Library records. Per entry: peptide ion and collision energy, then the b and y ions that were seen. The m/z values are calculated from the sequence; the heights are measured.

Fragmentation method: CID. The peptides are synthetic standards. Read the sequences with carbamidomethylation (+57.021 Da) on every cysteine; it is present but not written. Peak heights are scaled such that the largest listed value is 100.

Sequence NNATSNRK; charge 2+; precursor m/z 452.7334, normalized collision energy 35
147.11	21	y1
229.09	53	b2
300.13	34	b3
303.17	9	y5 2+
303.21	9	y2
338.69	29	y6 2+
379.68	10	b7 2+
395.71	39	y7 2+
401.18	45	b4
417.26	27	y3
488.21	7	b5
504.29	26	y4
602.25	4	b6
605.34	100	y5
676.37	69	y6
758.35	57	b7
790.42	7	y7

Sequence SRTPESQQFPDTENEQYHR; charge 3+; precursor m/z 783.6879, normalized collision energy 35
244.14	3	b2
286.15	5	b5 2+
302.15	1	y4 2+
312.18	10	y2
345.19	5	b3
393.69	16	b7 2+
423.70	9	y6 2+
442.24	7	b4
457.72	23	b8 2+
475.24	16	y3
488.22	3	y7 2+
531.25	28	b9 2+
538.74	28	y8 2+
571.28	29	b5
579.78	3	b10 2+
596.25	3	y9 2+
603.30	17	y4
637.29	5	b11 2+
644.78	100	y10 2+
658.32	12	b6
687.82	4	b12 2+
718.32	39	y11 2+
732.34	11	y5
752.34	13	b13 2+
786.37	3	b7
809.36	8	b14 2+
846.37	29	y13 2+
846.39	29	y6
873.88	7	b15 2+
889.89	7	y14 2+
914.43	58	b8
937.91	8	b16 2+
954.41	3	y15 2+
975.43	14	y7
1019.44	6	b17 2+
1053.46	10	y17 2+
1061.50	83	b9
1076.48	16	y8
1087.97	18	b18 2+
1131.51	1	y18 2+
1158.55	1	b10
1191.50	9	y9
1273.58	21	b11
1288.56	99	y10
1435.62	7	y11
1503.67	2	b13
1563.68	1	y12
1746.76	1	b15

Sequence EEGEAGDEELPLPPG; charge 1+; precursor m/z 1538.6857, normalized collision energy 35
480.28	4	y5
516.19	1	b5
573.22	1	b6
593.37	3	y6
688.24	2	b7
722.41	1	y7
817.28	2	b8
851.45	1	y8
946.33	4	b9
966.48	1	y9
1023.50	6	y10
1059.41	34	b10
1094.54	2	y11
1156.46	8	b11
1223.58	2	y12
1269.55	100	b12
1280.60	4	y13
1366.60	4	b13
1409.64	1	y14
1463.65	1	b14

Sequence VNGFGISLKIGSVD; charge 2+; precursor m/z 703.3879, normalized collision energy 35
214.12	1	b2
233.11	1	y2
271.14	1	b3
320.15	1	y3
366.22	1	y7 2+
377.17	1	y4
418.21	2	b4
466.28	1	y9 2+
475.23	2	b5
490.25	5	y5
494.79	2	y10 2+
515.31	4	b10 2+
568.32	5	y11 2+
587.33	6	b12 2+
588.31	7	b6
596.83	4	y12 2+
618.35	18	y6
636.87	33	b13 2+
653.85	9	y13 2+
675.35	100	b7
731.43	9	y7
788.43	5	b8
818.46	33	y8
916.53	5	b9
931.55	6	y9
988.57	13	y10
1029.61	5	b10
1086.63	2	b11
1135.64	4	y11
1173.66	6	b12
1192.66	4	y12
1272.73	1	b13

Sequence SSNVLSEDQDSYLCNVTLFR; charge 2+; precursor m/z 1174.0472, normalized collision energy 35
388.18	7	b4
435.27	17	y3
501.27	13	b5
536.32	68	y4
588.30	3	b6
635.39	15	y5
694.34	1	y11 2+
717.34	6	b7
749.43	43	y6
758.37	1	y12 2+
832.37	7	b8
880.40	1	y14 2+
909.46	100	y7
960.43	8	b9
980.46	15	y16 2+
1022.55	87	y8
1029.99	6	y17 2+
1075.45	20	b10
1087.02	3	y18 2+
1130.53	1	y19 2+
1162.49	7	b11
1185.61	33	y9
1272.64	45	y10
1325.55	15	b12
1387.67	37	y11
1438.63	20	b13
1515.73	22	y12
1598.66	11	b14
1630.75	42	y13
1712.71	6	b15
1759.80	18	y14
1811.78	27	b16
1846.83	43	y15
1912.82	8	b17
1959.91	13	y16

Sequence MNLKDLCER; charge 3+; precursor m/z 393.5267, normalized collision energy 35
175.12	21	y1
244.14	2	b4 2+
246.09	100	b2
289.14	14	y4 2+
304.16	44	y2
346.66	5	y5 2+
358.19	19	b6 2+
359.17	32	b3
438.21	12	b7 2+
464.19	78	y3
487.27	3	b4
577.28	19	y4
602.30	11	b5
692.30	47	y5
715.38	5	b6
820.40	7	y6
875.41	1	b7
933.48	1	y7

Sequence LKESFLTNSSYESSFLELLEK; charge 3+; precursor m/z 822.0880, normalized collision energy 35
242.19	1	b2
276.16	10	y2
303.17	1	b5 2+
316.19	1	y5 2+
371.23	3	b3
389.24	18	y3
410.23	1	b7 2+
446.26	3	y7 2+
458.26	3	b4
467.26	3	b8 2+
489.78	1	y8 2+
502.32	31	y4
510.77	2	b9 2+
533.29	3	y9 2+
554.29	3	b10 2+
597.82	3	y10 2+
605.33	19	b5
631.37	60	y5
635.82	6	b11 2+
679.35	12	y11 2+
700.34	37	b12 2+
718.41	26	b6
722.86	5	y12 2+
743.86	15	b13 2+
744.45	100	y6
766.38	7	y13 2+
787.37	23	b14 2+
860.91	21	b15 2+
873.93	15	y15 2+
891.52	70	y7
917.45	28	b16 2+
930.47	16	y16 2+
933.50	10	b8
978.55	56	y8
981.97	29	b17 2+
1004.00	5	y17 2+
1020.54	13	b9
1038.51	33	b18 2+
1047.52	9	y18 2+
1065.58	87	y9
1095.05	33	b19 2+
1107.57	16	b10
1112.04	5	y19 2+
1159.58	33	b20 2+
1176.09	2	y20 2+
1194.63	42	y10
1270.63	10	b11
1357.69	14	y11
1399.67	6	b12
1444.72	4	y12
1486.71	2	b13
1531.75	2	y13
1573.74	1	b14
1645.80	1	y14
1720.81	1	b15
1746.84	1	y15
1962.93	1	b17

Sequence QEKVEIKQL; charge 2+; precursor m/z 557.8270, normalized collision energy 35
243.14	39	b4 2+
251.17	1	y4 2+
258.11	12	b2
260.16	46	y2
364.20	1	b6 2+
365.23	1	y6 2+
386.20	2	b3
388.26	50	y3
428.25	16	b7 2+
429.28	21	y7 2+
485.27	13	b4
493.80	8	y8 2+
501.34	100	y4
614.31	27	b5
630.38	21	y5
727.40	25	b6
729.45	21	y6
855.49	59	b7
857.55	16	y7
983.55	1	b8
986.59	1	y8

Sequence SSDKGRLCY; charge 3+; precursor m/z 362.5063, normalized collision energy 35
175.07	10	b2
182.08	28	y1
209.60	1	b4 2+
290.10	1	b3
306.15	1	y4 2+
316.16	4	b6 2+
342.11	4	y2
372.70	6	b7 2+
398.71	6	y6 2+
452.72	100	b8 2+
455.20	1	y3
456.22	68	y7 2+
499.74	51	y8 2+
611.30	1	y4
631.32	1	b6
668.32	1	y5
744.40	1	b7
796.41	1	y6

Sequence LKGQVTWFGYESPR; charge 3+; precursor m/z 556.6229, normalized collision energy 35
175.12	2	y1
180.11	1	y3 2+
214.14	1	b4 2+
242.19	4	b2
244.63	6	y4 2+
272.17	6	y2
299.21	1	b3
314.19	2	b6 2+
326.16	13	y5 2+
354.67	9	y6 2+
359.20	33	y3
407.23	9	b7 2+
427.27	4	b4
428.20	30	y7 2+
480.77	18	b8 2+
488.25	53	y4
509.28	19	b9 2+
521.24	25	y8 2+
526.33	21	b5
590.81	9	b10 2+
621.30	4	y10 2+
627.38	16	b6
651.31	31	y5
655.33	16	b11 2+
685.33	3	y11 2+
698.85	5	b12 2+
708.33	100	y6
713.84	13	y12 2+
747.37	1	b13 2+
777.89	2	y13 2+
813.46	24	b7
855.40	23	y7
960.53	13	b8
1017.55	7	b9
1041.48	3	y8
1142.53	1	y9
1180.61	1	b10
1241.59	1	y10
1309.66	1	b11
1396.69	1	b12
1493.74	1	b13

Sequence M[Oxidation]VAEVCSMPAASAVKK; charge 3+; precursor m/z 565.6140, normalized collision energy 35
223.16	1	y4 2+
247.11	5	b2
275.21	1	y2
302.19	1	y6 2+
318.15	3	b3
374.28	1	y3
386.24	13	y8 2+
445.31	1	y4
447.19	4	b4
451.76	3	y9 2+
495.28	3	y10 2+
532.35	3	y5
546.26	2	b5
575.29	10	y11 2+
603.38	2	y6
624.83	12	y12 2+
674.42	2	y7
689.35	16	y13 2+
706.29	1	b6
724.87	100	y14 2+
771.47	19	y8
774.40	7	y15 2+
774.86	7	b15 2+
793.32	4	b7
902.51	1	y9
924.36	2	b8
989.54	1	y10
1021.42	1	b9
1092.45	1	b10
1149.58	1	y11
1248.64	1	y12
1250.52	1	b12
1321.56	1	b13
1420.63	1	b14

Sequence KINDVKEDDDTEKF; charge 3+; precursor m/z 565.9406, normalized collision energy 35
166.09	4	y1
178.62	1	b3 2+
212.12	1	y3 2+
236.13	1	b4 2+
242.19	3	b2
262.64	1	y4 2+
285.67	1	b5 2+
294.18	13	y2
320.15	1	y5 2+
349.71	1	b6 2+
356.23	3	b3
377.67	1	y6 2+
423.22	4	y3
435.18	1	y7 2+
471.26	100	b4
471.75	100	b8 2+
499.70	3	y8 2+
524.27	23	y4
563.75	1	y9 2+
570.32	24	b5
586.78	20	b10 2+
637.30	3	b11 2+
639.30	22	y5
670.80	9	y11 2+
698.42	14	b6
701.82	36	b12 2+
727.82	38	y12 2+
754.33	18	y6
765.87	53	b13 2+
784.36	61	y13 2+
827.46	2	b7
869.35	17	y7
942.49	3	b8
998.39	25	y8
1057.52	2	b9
1126.49	4	y9
1172.54	3	b10
1225.56	1	y10
1273.59	1	b11
1340.59	1	y11
1402.63	3	b12